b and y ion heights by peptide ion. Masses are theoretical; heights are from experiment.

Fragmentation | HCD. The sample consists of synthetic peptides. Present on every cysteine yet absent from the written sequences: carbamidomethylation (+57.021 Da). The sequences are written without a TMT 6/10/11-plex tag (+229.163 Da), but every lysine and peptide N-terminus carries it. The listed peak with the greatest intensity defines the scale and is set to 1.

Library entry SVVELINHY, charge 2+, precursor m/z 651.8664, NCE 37
m=317.202 h=0.080 "b1"
m=319.140 h=0.290 "y2"
m=416.271 h=0.170 "b2"
m=433.183 h=0.100 "y3"
m=515.339 h=0.210 "b3"
m=546.267 h=0.020 "y4"
m=561.329 h=0.030 "b8++"
m=644.382 h=1.000 "b4"
m=757.466 h=0.980 "b5"
m=870.550 h=0.430 "b6"
m=984.593 h=0.390 "b7"

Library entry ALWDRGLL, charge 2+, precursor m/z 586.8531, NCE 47
m=132.102 h=0.180 "y1"
m=245.186 h=0.080 "y2"
m=301.207 h=0.930 "b1"
m=302.207 h=0.090 "y3"
m=414.291 h=1.000 "b2"
m=436.253 h=0.140 "b5++"
m=436.753 h=0.030 "y7++"
m=458.309 h=0.520 "y4"
m=573.336 h=0.060 "y5"
m=600.371 h=0.240 "b3"
m=715.398 h=0.490 "b4"
m=759.415 h=0.140 "y6"
m=872.499 h=0.090 "y7"

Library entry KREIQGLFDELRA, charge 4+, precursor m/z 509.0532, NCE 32
m=246.156 h=0.025 "y2"
m=248.515 h=0.025 "b2+++"
m=291.529 h=0.086 "b3+++"
m=329.223 h=0.025 "b4+++"
m=359.240 h=0.617 "y3"
m=371.910 h=0.185 "b5+++"
m=375.693 h=0.099 "y6++"
m=390.917 h=0.531 "b6+++"
m=428.612 h=0.580 "b7+++"
m=436.790 h=0.037 "b3++"
m=477.634 h=0.198 "b8+++"
m=488.283 h=0.494 "y4"
m=493.332 h=0.086 "b4++"
m=515.977 h=1.000 "b9+++"
m=557.361 h=0.099 "b5++"
m=558.991 h=0.481 "b10+++"
m=585.872 h=0.741 "b6++"
m=596.685 h=0.025 "b11+++"
m=603.310 h=0.716 "y5"
m=642.414 h=0.531 "b7++"
m=715.948 h=0.049 "b8++"
m=750.378 h=0.556 "y6"
m=773.461 h=0.161 "b9++"
m=837.983 h=0.049 "b10++"
m=863.462 h=0.037 "y7"
m=920.484 h=0.049 "y8"
m=1048.542 h=0.012 "y9"

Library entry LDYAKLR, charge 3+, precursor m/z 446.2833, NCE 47
m=175.119 h=0.840 "y1"
m=288.203 h=0.100 "y2"
m=323.234 h=0.010 "y3++"
m=343.254 h=0.240 "b1"
m=358.753 h=0.020 "y4++"
m=458.281 h=1.000 "b2"
m=497.798 h=0.010 "y6++"
m=525.323 h=0.050 "b5++"
m=621.345 h=0.200 "b3"
m=692.382 h=0.090 "b4"
m=716.498 h=0.020 "y4"
m=879.561 h=0.010 "y5"
m=994.588 h=0.010 "y6"

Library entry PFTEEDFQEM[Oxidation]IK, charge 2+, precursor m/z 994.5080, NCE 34
m=327.223 h=0.030 "b1"
m=376.276 h=1.000 "y1"
m=474.291 h=0.430 "b2"
m=489.360 h=0.280 "y2"
m=575.339 h=0.210 "b3"
m=636.395 h=0.110 "y3"
m=704.382 h=0.310 "b4"
m=765.438 h=0.050 "y4"
m=833.424 h=0.230 "b5"
m=893.496 h=0.060 "y5"
m=948.451 h=0.920 "b6"
m=1040.565 h=0.180 "y6"
m=1095.520 h=0.180 "b7"
m=1155.592 h=0.050 "y7"
m=1223.578 h=0.160 "b8"
m=1284.634 h=0.040 "y8"
m=1352.621 h=0.160 "b9"
m=1499.656 h=0.040 "b10"